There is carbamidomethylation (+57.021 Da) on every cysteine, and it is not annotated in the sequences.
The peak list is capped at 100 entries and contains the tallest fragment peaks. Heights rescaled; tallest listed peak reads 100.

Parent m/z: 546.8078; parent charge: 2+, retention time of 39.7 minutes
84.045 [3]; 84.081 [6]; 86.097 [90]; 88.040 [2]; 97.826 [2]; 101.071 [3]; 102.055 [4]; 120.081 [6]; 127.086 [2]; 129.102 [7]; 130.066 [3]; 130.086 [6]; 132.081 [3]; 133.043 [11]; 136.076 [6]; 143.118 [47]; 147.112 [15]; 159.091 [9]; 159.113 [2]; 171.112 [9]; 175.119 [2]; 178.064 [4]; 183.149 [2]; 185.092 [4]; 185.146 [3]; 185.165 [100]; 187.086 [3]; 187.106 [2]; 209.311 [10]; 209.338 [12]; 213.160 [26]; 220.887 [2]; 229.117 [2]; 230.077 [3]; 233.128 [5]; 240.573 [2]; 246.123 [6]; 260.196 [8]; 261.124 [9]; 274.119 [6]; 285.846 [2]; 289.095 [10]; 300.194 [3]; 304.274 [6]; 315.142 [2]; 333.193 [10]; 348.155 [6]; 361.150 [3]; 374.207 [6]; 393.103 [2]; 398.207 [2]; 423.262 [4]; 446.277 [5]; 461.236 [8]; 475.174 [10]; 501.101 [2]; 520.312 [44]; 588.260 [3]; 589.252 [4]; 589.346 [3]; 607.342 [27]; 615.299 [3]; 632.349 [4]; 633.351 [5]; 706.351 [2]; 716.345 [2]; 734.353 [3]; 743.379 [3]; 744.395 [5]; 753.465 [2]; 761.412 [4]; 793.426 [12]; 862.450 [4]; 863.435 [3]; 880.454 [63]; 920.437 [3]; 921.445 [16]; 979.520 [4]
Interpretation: LVSWSPYLK 99%
Mods: none | Calculated monoisotopic mass: 1091.6015 Da | Precursor error: -0.4 ppm | Backbone bonds with an ion: 8 of 8 | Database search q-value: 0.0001 | Precursor neutral mass: 1091.601 Da | Residues whose order the peaks leave open: none
Fragment assignments:
185.165  a2
86.097  immonium L/I
880.454  y7
520.312  y4
607.342  y5
213.160  b2
147.112  y1
793.426  y6
261.124  PY internal
159.091  immonium W
461.236  SPYL internal
260.196  y2
129.102  y1-H2O
130.086  y1-NH3
348.155  SPY internal
246.123  SW-CO internal
274.119  SW internal
136.076  immonium Y
374.207  PYL internal
84.081  immonium K-NH3
233.128  PY-CO internal
979.520  y8
185.092  SP internal
423.262  y3
862.450  y7-H2O
300.194  b3
361.150  SWS internal
863.435  y7-NH3
187.106  VS internal
159.113  VS-CO internal

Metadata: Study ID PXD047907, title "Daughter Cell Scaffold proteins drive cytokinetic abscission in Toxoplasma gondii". The sample originates from Toxoplasma gondii GT1. Conditions of this sample: material: tachyzoites. The proteins had been digested by trypsin. Instrument | Q Exactive.